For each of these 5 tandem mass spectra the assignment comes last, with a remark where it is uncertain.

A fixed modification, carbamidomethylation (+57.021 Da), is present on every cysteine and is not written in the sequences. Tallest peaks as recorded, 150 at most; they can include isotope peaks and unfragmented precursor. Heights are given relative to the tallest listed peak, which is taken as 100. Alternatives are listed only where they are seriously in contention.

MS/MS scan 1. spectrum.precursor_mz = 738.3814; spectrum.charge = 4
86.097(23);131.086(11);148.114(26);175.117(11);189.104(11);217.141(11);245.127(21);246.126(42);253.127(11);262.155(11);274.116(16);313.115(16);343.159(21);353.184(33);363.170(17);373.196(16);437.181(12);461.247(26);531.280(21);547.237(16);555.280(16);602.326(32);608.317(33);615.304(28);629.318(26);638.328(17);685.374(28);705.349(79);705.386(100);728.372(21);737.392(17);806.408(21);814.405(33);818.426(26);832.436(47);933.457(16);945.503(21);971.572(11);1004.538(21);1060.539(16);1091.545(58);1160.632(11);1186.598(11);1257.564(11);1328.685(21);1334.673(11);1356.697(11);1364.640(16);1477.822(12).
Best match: (me2)-FNQLATEIDNTVVLCISADLPFAQSR
ID confidence: 0.40
Peak labels: 86.097 (immonium L/I), 148.114 (a1), 175.117 (y1), 245.127 (y2-NH3), 262.155 (y2), 343.159 (internal IDN), 353.184 (y6++), 461.247 (y4), 602.326 (b5), 608.317 (y5), 685.374 (b6-H2O), 814.405 (b7-H2O), 832.436 (b7), 945.503 (b8), 1060.539 (b9), 1091.545 (y10), 1186.598 (y11-H2O), 1356.697 (b12-H2O), 1364.640 (y12)

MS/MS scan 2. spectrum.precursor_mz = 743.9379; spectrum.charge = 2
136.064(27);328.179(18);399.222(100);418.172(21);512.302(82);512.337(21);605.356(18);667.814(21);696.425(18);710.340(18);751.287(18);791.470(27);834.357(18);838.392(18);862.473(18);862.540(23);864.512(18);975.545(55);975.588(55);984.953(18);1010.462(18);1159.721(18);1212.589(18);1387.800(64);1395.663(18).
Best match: (me2)-ALDAIIASVTESLK(me2)
ID confidence: 0.40
Peak labels: 399.222 (b4), 512.302 (b5), 605.356 (y5), 696.425 (b7), 862.473 (y8), 864.512 (b9-H2O), 975.588 (y9), 1387.800 (y13)

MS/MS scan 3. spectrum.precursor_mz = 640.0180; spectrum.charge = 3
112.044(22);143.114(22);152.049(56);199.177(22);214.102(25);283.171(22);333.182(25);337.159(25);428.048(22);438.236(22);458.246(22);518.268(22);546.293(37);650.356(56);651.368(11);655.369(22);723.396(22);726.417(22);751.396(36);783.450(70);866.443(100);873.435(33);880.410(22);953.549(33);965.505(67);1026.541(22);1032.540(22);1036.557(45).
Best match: no peptide assigned

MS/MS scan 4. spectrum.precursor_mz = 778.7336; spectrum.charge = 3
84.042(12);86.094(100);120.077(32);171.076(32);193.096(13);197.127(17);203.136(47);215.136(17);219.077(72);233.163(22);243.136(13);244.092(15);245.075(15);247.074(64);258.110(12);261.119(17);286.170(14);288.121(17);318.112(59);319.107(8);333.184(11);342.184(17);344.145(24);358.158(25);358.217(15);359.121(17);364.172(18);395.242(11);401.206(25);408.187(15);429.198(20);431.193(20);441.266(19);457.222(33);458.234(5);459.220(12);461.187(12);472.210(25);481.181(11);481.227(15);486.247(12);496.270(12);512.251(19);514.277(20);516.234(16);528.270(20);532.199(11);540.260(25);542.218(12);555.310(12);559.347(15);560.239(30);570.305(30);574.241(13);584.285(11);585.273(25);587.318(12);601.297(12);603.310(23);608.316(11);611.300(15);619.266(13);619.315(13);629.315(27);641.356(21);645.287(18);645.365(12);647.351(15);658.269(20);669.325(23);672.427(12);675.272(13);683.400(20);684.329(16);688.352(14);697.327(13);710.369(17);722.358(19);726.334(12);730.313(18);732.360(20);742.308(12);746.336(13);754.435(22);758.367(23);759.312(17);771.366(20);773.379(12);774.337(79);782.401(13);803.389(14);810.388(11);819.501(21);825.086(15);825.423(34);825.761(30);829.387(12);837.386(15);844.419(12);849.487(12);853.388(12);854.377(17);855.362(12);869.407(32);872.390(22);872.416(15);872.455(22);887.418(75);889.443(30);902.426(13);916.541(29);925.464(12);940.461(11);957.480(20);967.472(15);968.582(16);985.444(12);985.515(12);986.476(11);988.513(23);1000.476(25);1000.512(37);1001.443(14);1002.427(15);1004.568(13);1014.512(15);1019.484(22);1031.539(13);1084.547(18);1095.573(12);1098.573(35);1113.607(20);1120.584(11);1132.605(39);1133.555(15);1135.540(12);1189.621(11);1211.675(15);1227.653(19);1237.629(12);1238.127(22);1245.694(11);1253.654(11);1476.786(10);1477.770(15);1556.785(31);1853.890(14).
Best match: DMALEDVLIITGELDENLFLA
ID confidence: 0.99
Peak labels: 86.094 (immonium L/I), 203.136 (y2), 219.077 (a2), 247.074 (b2), 288.121 (internal TGE), 318.112 (b3), 344.145 (internal EDV), 359.121 (internal DEN), 401.206 (internal ITGE), 429.198 (internal ALED), 431.193 (b4), 542.218 (b5-H2O), 560.239 (b5), 675.272 (b6), 746.336 (a7), 774.337 (b7), 803.389 (y7-H2O), 869.407 (b8-H2O), 887.418 (b8), 1000.512 (b9), 1095.573 (b10-H2O), 1113.607 (b10), 1253.654 (b12-H2O), 1853.890 (b17-H2O)

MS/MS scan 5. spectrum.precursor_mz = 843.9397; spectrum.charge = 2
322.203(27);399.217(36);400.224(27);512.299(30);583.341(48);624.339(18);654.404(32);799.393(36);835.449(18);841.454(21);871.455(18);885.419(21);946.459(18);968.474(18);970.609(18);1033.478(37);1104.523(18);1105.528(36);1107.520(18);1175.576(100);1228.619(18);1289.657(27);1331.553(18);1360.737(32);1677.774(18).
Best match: (me2)-VAEAIAASFGSFADFK(me2)
ID confidence: 0.40
Peak labels: 322.203 (y2), 399.217 (b4), 512.299 (b5), 583.341 (b6), 799.393 (y7), 946.459 (y8), 1033.478 (y9), 1104.523 (y10), 1175.576 (y11)

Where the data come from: Sample: Escherichia coli. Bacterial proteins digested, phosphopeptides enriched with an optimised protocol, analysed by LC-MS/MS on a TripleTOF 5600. enzyme=trypsin. Instrument for these spectra: TripleTOF 5600.